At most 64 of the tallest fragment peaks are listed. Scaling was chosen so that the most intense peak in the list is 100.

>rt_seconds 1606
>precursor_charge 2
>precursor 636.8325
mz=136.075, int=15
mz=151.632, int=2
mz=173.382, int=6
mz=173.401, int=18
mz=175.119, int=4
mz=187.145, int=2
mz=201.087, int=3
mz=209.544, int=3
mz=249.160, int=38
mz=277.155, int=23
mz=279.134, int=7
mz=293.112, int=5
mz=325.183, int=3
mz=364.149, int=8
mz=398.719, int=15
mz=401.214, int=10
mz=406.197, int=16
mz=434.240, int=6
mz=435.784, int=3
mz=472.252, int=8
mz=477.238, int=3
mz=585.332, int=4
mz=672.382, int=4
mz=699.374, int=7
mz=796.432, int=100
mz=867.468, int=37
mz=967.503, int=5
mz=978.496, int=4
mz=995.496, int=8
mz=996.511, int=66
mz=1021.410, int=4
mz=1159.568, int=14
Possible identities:
- IYEAPNLAPER | 99%
Modified residues: none; Formula: C57H89N15O18; Calculated mass: 1271.6510 Da; Error: -0.4 ppm; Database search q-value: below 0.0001; Source protein: Phosphoenolpyruvate carboxykinase [GTP] (pckG, A0A0D8FW99); Protein's organism: Ferrimicrobium acidiphilum; Observed mass: 1271.650 Da; Termini: one end was not made by the enzyme
Ion assignments: Imm-Y 136.075, y1 175.119, internal EA 201.087, a2 249.160, b2 277.155, internal YE 293.112, internal YEA 364.149, y7^2+ 398.719, y3 401.214, b3 406.197, y8^2+ 434.240, y4 472.252, b4 477.238, y5 585.332, y6 699.374, y7 796.432, y8 867.468, y9-18 978.496, y9 996.511, y10 1159.568

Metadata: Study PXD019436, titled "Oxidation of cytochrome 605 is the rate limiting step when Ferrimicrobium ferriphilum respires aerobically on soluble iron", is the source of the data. Organism(s): Ferrimicrobium acidiphilum DSM 19497. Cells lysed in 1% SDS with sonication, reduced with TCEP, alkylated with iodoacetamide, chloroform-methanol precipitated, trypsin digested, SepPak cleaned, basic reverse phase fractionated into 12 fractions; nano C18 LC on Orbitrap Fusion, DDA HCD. Recorded for this sample: run type: fraction series; strain: DSM 19497; material: cells; fraction: basic reverse phase fraction 07. The peptides come from proteins digested with trypsin. Fragmentation by HCD; spectra measured on Orbitrap Fusion.